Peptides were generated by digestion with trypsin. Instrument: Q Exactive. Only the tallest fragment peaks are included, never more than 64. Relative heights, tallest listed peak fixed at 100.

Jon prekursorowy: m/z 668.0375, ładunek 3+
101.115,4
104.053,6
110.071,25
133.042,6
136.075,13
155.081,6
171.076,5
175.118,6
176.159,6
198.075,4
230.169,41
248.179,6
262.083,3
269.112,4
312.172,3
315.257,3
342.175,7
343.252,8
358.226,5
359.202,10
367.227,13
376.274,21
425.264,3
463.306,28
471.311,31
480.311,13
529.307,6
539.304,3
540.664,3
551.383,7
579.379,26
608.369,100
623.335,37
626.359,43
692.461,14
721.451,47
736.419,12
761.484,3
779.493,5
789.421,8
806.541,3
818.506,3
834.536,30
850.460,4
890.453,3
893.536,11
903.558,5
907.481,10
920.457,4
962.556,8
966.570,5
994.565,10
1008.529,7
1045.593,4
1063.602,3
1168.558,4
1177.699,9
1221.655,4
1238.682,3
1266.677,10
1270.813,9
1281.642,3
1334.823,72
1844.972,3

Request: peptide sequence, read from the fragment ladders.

The precursor ion at m/z 668.0375 carries charge 3+, so its neutral mass is 2001.091 Da.

Here is the y series, read from the C-terminus and starting from water plus a proton (19.018):
y1 376.274: +357.256 = K(+229.16)
y2 463.306: +87.032 = S
y3 623.335: +160.029 = C(+57.02)
y4 736.419: +113.084 = L/I
y5 850.460: +114.041 = N
y6 907.481: +57.021 = G
y7 1008.529: +101.048 = T
y8 1168.558: +160.029 = C(+57.02)
y9 1281.642: +113.084 = L/I
From the last y ion to the intact peptide (MH+): 720.46 = a stretch of undetermined residues

The b series is read from the N-terminus and starts from a proton (1.007):
b1 343.252: +342.245 = L/I with the terminal +229.16
b2 471.311: +128.059 = Q
b3 608.369: +137.058 = H
b4 721.451: +113.082 = L/I
b5 834.536: +113.085 = L/I
b6 994.565: +160.029 = C(+57.02)
b? 1266.677: +272.112 = a stretch of undetermined residues

matched_peptide = [+229.1629]-IQHILC[+57.0215]TGNLC[+57.0215]SK[+229.1629]; calculated_mass = 2001.091 Da. Note that the steps do not separate L from I.

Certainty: confident, 99%
Fragment matches:
608.369 → b3+
721.451 → b4+
230.169 → intact tag
623.335 → y3+
471.311 → b2+
834.536 → b5+
463.306 → y2+
110.071 → immonium H
376.274 → y1+
736.419 → y4+
907.481 → y6+
994.565 → b6+
1266.677 → b9+
343.252 → b1+
1008.529 → y7+
133.042 → immonium C(cam)
966.570 → a6+
1168.558 → y8+
850.460 → y5+
1281.642 → y9+
1238.682 → a9+
539.304 → b7-H2O++
890.453 → y6-NH3+
315.257 → a1+
262.083 → int. C[+57.0215]T
806.541 → a5+
312.172 → y3++